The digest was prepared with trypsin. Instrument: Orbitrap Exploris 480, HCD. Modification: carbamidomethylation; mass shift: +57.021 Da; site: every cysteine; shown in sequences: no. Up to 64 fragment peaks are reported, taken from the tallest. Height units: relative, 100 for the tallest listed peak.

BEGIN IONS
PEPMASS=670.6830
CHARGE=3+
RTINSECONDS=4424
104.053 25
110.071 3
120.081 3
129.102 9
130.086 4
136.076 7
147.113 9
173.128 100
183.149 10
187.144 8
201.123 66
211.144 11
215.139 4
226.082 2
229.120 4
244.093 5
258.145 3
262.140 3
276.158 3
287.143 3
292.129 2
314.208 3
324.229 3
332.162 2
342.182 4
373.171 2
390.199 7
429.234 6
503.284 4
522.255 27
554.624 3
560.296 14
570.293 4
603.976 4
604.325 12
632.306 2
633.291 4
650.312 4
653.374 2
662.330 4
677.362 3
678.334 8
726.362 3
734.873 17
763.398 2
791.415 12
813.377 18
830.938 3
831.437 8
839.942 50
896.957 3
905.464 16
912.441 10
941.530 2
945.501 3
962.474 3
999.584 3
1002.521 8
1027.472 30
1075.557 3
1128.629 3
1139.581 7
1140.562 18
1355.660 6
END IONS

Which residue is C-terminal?
K, that is, lysine.

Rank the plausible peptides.
SIMPLLSEHGNNITLNEK
Match probability: 0.99

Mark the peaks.
  147.113 y1
  276.158 y2
  390.199 y3
  503.284 y4
  604.325 y5
  945.501 y8
  1002.521 y9
  1139.581 y10
  570.293 y10²⁺
  1355.660 y12
  678.334 y12²⁺
  734.873 y13²⁺
  791.415 y14²⁺
  839.942 y15²⁺
  560.296 y15³⁺
  905.464 y16²⁺
  603.976 y16³⁺
  201.123 b2
  332.162 b3
  129.102 y1-H2O
  130.086 y1-NH3
  258.145 y2-H2O
  373.171 y3-NH3
  726.362 y13-NH3²⁺
  830.938 y15-H2O²⁺
  896.957 y16-NH3²⁺
  173.128 a2
  183.149 internal PL-CO
  187.144 internal IT-CO
  211.144 internal PL
  215.139 internal IT
  226.082 internal NE-H2O
  244.093 internal NE
  314.208 internal LLS
  324.229 internal PLL
  342.182 internal IMP
  677.362 internal PLLSEH
  104.053 imm. M
  110.071 imm. H